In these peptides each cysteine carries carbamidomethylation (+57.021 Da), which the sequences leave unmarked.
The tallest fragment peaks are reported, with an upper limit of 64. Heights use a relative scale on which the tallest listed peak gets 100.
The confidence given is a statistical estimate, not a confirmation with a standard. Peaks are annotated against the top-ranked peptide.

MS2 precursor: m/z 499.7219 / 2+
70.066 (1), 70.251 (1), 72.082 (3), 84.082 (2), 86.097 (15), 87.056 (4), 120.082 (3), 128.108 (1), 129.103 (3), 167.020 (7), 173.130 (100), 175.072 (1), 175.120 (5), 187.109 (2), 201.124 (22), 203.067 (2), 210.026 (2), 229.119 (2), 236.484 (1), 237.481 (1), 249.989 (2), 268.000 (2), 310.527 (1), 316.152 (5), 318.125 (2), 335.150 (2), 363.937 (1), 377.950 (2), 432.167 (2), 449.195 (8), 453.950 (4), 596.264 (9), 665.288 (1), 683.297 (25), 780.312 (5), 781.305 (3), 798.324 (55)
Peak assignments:
* 175.120 = y1 +R
* 335.150 = y2 +C
* 449.195 = y3 +N
* 596.264 = y4 +F
* 683.297 = y5 +S
* 798.324 = y6 +D
* 201.124 = b2 +SL
* 316.152 = b3 +D
* 318.125 = y2-NH3
* 432.167 = y3-NH3
* 665.288 = y5-H2O
* 780.312 = y6-H2O
* 781.305 = y6-NH3
* 173.130 = a2
* 175.072 = internal-DS-CO
* 203.067 = internal-DS
* 229.119 = internal-LD
* 86.097 = imm L/I
* 87.056 = imm N
* 120.082 = imm F
Sequence: SLDSFNCR, 99%
Formula: C40H63N13O15S; Theoretical neutral mass: 997.4287 Da; Backbone bonds with an ion: 6 of 7; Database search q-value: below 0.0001; Observed mass: 997.429 Da

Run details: Protease for the digest: trypsin. Source instrument: Q Exactive.